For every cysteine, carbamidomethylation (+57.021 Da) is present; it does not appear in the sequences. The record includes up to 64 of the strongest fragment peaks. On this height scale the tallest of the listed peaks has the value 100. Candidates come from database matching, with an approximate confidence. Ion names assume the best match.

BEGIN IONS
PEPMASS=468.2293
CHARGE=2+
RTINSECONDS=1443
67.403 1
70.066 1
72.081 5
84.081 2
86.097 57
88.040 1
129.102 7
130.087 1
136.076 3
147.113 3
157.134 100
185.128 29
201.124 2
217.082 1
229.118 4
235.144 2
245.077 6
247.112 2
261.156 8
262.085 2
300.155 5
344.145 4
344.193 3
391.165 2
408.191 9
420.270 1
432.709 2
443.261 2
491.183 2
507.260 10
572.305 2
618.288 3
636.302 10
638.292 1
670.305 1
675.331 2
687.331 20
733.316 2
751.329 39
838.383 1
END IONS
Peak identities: 86.10 (Imm-L/I), 157.13 (a2), 185.13 (b2), 300.16 (b3), 432.71 (y7(2+)), 507.26 (y4), 618.29 (y5-H2O), 636.30 (y5), 733.32 (y6-H2O), 751.33 (y6)
Leading candidate: ALDEANFR
Match confidence: probable, 85%
Runners-up: something else (unlikely, 15%)
PTMs: none
Molecular formula: C40H62N12O14
Theoretical neutral mass: 934.4508 Da
Precursor mass error: -7.3 ppm
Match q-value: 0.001
Source protein: Coiled-coil domain-containing protein 150 (CCDC150, Q8NCX0)
Protein positions: 856-863
Order not shown by the fragments: A5-R8

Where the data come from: Sample from Homo sapiens. Experimental condition: strain: M9-ENL1; material: cell lysate; extract: neutravidin pull-down with biotinylated micheliolide probe. Digestion of the proteins employed trypsin. Instrument: Q Exactive Plus; fragmentation: HCD.